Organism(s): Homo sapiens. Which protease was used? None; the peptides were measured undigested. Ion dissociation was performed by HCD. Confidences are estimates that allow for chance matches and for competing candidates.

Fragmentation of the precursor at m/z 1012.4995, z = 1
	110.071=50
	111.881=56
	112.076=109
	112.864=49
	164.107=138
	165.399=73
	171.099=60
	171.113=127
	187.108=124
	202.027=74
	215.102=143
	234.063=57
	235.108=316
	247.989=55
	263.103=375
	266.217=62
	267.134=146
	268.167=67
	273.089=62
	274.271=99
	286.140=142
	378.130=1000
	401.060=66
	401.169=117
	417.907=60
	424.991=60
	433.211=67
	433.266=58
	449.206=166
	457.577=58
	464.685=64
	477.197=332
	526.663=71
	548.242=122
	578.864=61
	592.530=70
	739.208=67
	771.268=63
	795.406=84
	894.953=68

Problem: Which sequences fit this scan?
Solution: DFDVAVVTF
Conf.: very high, 99%

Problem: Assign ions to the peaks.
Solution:
- b3, 378.130
- b2, 263.103
- b4, 477.197
- a2, 235.108
- a4, 449.206
- y2, 267.134
- int DV, 215.102
- int DVA, 286.140
- int VA, 171.113
- int DV-CO, 187.108
- int FDVA, 433.211